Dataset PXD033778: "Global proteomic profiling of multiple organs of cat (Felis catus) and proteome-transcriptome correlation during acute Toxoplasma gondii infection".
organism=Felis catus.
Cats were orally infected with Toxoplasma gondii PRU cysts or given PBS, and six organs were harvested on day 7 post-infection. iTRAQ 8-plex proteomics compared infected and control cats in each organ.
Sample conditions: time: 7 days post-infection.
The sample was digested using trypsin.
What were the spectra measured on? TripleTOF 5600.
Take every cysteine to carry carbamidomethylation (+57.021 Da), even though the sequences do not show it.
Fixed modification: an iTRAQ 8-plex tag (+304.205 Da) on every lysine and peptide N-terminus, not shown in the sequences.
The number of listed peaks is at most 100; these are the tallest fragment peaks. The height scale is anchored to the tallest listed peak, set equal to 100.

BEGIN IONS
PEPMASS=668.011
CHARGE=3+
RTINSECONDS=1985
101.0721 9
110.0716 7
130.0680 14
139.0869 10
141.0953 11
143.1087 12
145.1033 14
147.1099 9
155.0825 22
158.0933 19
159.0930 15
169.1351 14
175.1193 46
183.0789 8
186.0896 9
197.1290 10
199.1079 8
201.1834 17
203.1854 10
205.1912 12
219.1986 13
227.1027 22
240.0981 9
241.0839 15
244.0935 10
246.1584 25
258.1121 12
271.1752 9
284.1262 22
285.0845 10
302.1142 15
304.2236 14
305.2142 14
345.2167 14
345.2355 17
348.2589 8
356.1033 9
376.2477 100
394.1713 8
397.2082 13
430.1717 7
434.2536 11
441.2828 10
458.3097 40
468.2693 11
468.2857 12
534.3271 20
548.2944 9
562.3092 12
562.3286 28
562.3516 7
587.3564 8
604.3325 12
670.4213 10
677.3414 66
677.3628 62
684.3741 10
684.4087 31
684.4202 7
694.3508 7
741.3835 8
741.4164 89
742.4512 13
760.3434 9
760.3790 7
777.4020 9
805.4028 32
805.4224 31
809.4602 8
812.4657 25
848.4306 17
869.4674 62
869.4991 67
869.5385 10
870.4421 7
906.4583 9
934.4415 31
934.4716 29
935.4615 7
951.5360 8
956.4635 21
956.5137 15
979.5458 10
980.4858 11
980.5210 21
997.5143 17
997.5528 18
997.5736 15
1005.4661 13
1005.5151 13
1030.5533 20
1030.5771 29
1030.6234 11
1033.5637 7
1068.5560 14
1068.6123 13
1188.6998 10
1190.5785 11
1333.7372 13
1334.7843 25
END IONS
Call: AWDQEAQGAGPELGLR
Certainty: 99%
Share of listed intensity explained: 45%
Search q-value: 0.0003
Protein: Aldehyde dehydrogenase family 16 member A1 (ALDH16A1, A0ABI7Z9S8)
Protein's organism: Felis catus
Observed mass: 2001.011 Da
Annotated peaks:
imm. Q 101.0721
y1-NH3 158.0933
imm. W 159.0930
y1 175.1193
int(GAG) 186.0896
y2-NH3 271.1752
int(GPE) 284.1262
whole tag 305.2142
a1 348.2589
b1 376.2477
int(GPEL) 397.2082
int(WDQ) 430.1717
y4-NH3 441.2828
y4 458.3097
a2 534.3271
b2 562.3286
y5 587.3564
b3 677.3628
y6 684.4087
y7 741.4164
y15-NH3(2+) 805.4028
b4 805.4224
y8 812.4657
y9 869.4991
b5 934.4716
y10-H2O 979.5458
y10-NH3 980.5210
y10 997.5528
b6 1005.5151
b8 1190.5785